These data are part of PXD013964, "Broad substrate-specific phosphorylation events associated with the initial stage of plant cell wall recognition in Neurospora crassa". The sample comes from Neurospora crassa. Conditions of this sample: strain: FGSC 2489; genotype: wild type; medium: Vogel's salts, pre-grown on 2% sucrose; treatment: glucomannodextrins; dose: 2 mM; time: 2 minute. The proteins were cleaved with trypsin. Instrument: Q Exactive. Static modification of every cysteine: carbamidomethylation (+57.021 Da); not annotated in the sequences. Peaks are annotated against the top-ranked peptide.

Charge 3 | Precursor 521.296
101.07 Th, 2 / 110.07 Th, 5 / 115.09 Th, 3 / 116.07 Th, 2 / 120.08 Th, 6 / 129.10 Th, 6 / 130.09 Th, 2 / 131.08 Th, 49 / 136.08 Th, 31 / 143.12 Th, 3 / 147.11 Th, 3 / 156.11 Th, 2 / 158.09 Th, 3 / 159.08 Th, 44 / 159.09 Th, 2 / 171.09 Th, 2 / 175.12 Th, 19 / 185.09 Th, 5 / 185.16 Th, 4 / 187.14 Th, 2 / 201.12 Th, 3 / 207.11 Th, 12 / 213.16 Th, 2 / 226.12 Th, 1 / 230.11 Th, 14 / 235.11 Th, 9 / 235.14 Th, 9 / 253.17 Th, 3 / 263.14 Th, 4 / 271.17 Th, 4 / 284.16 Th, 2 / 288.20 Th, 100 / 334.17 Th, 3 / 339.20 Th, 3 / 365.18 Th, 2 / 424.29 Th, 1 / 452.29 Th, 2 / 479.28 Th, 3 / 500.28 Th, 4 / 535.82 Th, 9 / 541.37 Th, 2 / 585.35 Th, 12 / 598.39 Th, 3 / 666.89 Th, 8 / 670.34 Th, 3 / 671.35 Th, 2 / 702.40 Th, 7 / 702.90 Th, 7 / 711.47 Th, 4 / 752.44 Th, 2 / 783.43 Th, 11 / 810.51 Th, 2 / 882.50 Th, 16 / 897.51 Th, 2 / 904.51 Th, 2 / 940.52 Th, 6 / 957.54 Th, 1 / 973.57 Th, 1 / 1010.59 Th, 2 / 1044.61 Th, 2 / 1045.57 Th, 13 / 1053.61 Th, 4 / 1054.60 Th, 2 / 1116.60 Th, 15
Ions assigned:
175.12,y1 +R
288.20,y2 +L
500.28,y4 +PD
957.54,y8
479.28,y8(2+)
535.82,y9(2+) +L
585.35,y10(2+) +V
666.89,y11(2+) +Y
702.40,y12(2+) +A
159.08,b2 +SA
230.11,b3 +A
158.09,y1-17
271.17,y2-17
752.44,y6-17
940.52,y8-17
1053.61,y9-17
1045.57,b10-17
131.08,a2
185.16,internal VL-28
201.12,internal LS
207.11,internal AY-28
213.16,internal VL
235.11,internal AY
235.14,internal YV-28
263.14,internal YV
334.17,internal AYV
136.08,immonium Y
702.90,y12(2+) M+1
Call: SAAYVLSTLRPDLR (near certain, 99%)
PTMs: none | Chemical formula: C69H116N20O21 | Calculated mass: 1560.8624 Da | Share of listed intensity explained: 75% | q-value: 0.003 | Species: Neurospora crassa